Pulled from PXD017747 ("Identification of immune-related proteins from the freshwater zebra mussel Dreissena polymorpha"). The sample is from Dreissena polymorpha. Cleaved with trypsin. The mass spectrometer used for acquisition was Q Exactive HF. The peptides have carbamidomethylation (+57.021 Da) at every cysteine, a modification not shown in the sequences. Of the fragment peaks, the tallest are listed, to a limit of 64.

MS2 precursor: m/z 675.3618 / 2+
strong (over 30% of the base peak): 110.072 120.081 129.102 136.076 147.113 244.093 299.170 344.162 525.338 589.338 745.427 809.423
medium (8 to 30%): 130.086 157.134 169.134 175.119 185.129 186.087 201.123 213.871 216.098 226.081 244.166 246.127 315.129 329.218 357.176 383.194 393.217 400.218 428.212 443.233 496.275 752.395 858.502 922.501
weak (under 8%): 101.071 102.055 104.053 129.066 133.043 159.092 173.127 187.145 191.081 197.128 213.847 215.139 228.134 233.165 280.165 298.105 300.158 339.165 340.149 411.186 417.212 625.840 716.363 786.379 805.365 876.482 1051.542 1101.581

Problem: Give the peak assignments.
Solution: 589.338 (y5), 129.102 (y1-H2O), 809.423 (y7), 525.338 (y5-CH4SO), 136.076 (immonium Y), 745.427 (y7-CH4SO), 147.113 (y1), 299.170 (b3), 344.162 (PVM[Oxidation] internal), 393.217 (y3), 157.134 (a2), 428.212 (b4), 185.129 (b2), 315.129 (ANE internal), 922.501 (y8), 357.176 (NEI internal), 858.502 (y8-CH4SO), 130.086 (y1-NH3), 400.218 (a4), 752.395 (y6), 443.233 (PVM[Oxidation]V internal), 329.218 (y3-CH4SO), 104.053 (immonium M), 339.165 (NEI-H2O internal), 1051.542 (y9), 102.055 (immonium E), 411.186 (b4-NH3), 417.212 (GYPV internal)

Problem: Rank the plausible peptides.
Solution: LANEIGYPVM[Oxidation]VK
How sure: 0.99

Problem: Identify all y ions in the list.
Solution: y1, y3, y5, y6, y7, y8 and y9.

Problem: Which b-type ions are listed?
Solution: b2, b3 and b4.

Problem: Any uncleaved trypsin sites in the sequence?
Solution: Zero.